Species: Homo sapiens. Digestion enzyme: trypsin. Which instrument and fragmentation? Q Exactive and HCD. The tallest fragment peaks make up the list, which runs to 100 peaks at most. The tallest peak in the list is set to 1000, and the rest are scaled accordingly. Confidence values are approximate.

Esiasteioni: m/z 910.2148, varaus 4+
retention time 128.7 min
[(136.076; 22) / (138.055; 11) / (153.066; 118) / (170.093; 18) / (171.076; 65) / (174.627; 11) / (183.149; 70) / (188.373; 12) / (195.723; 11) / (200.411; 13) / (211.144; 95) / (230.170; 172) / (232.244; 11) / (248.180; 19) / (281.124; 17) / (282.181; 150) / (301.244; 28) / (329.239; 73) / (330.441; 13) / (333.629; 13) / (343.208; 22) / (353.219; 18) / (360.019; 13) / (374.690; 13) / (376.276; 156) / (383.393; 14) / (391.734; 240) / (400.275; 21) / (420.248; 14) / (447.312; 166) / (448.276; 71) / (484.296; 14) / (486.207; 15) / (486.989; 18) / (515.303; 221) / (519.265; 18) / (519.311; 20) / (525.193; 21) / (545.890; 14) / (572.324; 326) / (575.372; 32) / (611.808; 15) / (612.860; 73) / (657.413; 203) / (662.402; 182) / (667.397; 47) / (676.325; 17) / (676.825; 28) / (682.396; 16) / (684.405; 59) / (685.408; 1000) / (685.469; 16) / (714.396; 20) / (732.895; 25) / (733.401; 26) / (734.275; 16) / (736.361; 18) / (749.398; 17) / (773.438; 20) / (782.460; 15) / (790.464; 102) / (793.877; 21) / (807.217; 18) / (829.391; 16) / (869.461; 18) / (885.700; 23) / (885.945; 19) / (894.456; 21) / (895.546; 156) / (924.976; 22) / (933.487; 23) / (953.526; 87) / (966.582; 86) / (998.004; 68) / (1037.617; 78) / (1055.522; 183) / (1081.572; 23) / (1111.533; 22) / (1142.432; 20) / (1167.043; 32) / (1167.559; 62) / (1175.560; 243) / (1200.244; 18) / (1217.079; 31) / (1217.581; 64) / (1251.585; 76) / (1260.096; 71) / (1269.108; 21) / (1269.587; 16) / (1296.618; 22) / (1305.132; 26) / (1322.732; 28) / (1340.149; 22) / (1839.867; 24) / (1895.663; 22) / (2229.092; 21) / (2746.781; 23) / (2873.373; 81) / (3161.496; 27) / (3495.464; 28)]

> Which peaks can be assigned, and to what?
376.276 -> y1 +K[TMT6plex], 447.312 -> y2 +A, 575.372 -> y3 +Q, 662.402 -> y4 +S, 790.464 -> y5 +Q, 953.526 -> y6 +Y, 1322.732 -> y9 +LQQ, 869.461 -> y13²⁺, 933.487 -> y14²⁺ +Q, 998.004 -> y15²⁺ +E, 1055.522 -> y16²⁺ +D, 329.239 -> b1 +[TMT6plex]-V, 400.275 -> b2 +A, 515.303 -> b3 +D, 572.324 -> b4 +G, 685.408 -> b5 +L, 782.460 -> b6 +P, 895.546 -> b7 +L, 966.582 -> b8 +A, 1037.617 -> b9 +A, 773.438 -> y5-NH3, 924.976 -> y14-NH3²⁺, 1111.533 -> y17-NH3²⁺, 1175.560 -> y18-NH3²⁺, 667.397 -> b5-H2O, 301.244 -> a1, 657.413 -> a5, 183.149 -> internal LP-CO, 211.144 -> internal LP, 282.181 -> internal PLA, 353.219 -> internal PLAA, 136.076 -> imm. Y, 230.170 -> cleaved tag

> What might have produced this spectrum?
1) [TMT6plex]-VADGLPLAASM[Oxidation]QEDEQSGRDLQQYQSQAK[TMT6plex] (0.90)

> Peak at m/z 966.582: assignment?
The ion b8 gives the peak at m/z 966.582; it corresponds to the first 8 residues (VADGLPLA), charge 1+.

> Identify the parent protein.
Vesicle-trafficking protein SEC22b (SEC22B, O75396), residues 10 to 38.

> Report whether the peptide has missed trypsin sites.
1, C-terminal to R19.

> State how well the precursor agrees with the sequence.
Theory gives m/z 910.2097; the error is then +5.6 ppm.